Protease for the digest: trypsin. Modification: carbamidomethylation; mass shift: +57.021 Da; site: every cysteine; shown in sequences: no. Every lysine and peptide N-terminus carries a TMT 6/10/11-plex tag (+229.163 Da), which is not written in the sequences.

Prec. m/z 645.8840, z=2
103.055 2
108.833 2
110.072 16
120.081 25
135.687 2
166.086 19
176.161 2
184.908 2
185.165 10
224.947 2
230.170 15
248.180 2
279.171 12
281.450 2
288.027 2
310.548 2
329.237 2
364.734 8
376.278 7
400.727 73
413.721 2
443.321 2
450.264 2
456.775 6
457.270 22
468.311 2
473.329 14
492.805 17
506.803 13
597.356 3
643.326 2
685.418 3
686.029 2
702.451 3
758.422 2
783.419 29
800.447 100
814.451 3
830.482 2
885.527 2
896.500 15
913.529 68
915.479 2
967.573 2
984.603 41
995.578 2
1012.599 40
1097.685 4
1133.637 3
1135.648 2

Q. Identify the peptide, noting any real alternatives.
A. VREADLVIF
Conf.: near certain, 99%

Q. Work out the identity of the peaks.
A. y1 +F (166.086), y2 +I (279.171), b1 +V (329.237), b4 +REA (685.418), b5 +D (800.447), b5^2+ (400.727), b6 +L (913.529), b6^2+ (457.270), b7 +V (1012.599), b7^2+ (506.803), b2-17 (468.311), b3-17 (597.356), b5-17 (783.419), b6-17 (896.500), b7-17 (995.578), a7 (984.603), immonium F (120.081), cleaved tag (230.170)

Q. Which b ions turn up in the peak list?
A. b1, b4, b5, b6 and b7.

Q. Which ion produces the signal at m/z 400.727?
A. The peak at m/z 400.727 is b5^2+: the first 5 residues (VREAD), charge 2+.